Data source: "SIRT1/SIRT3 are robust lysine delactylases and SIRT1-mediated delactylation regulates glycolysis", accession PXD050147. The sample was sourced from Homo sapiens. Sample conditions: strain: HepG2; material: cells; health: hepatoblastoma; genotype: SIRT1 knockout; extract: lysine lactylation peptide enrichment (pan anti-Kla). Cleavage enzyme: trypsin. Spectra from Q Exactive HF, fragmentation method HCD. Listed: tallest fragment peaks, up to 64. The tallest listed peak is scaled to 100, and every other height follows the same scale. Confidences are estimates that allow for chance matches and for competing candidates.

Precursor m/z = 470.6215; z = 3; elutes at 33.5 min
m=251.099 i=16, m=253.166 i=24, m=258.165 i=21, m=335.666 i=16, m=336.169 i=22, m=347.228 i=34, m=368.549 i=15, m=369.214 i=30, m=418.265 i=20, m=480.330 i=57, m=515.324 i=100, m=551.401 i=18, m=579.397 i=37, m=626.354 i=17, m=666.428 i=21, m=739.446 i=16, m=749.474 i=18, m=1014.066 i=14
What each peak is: 347.228 is y2+ +K(+72.02)K, 418.265 is y3+ +A, 515.324 is y4+ +P, 258.165 is y4++, 480.330 is b4+, 579.397 is b5+ +V, 666.428 is b6+ +S, 626.354 is y5-NH3+, 253.166 is b2-NH3+, 749.474 is b7-H2O+, 551.401 is a5+, 369.214 is int(PAK(+72.02))
Interpretation: LRPLVSTQPAK(+72.02)K
Est. probability: 90%
Mods: lactylation on K11 | Formula: C63H112N18O18 | Calculated monoisotopic mass: 1408.8402 Da | Precursor mass error: +1.8 ppm | Bonds covered: 6 of 11 | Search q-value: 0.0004 | Protein's organism: Homo sapiens | Order not fixed by the main ion series: L1-L4, T7-Q8, K11-K12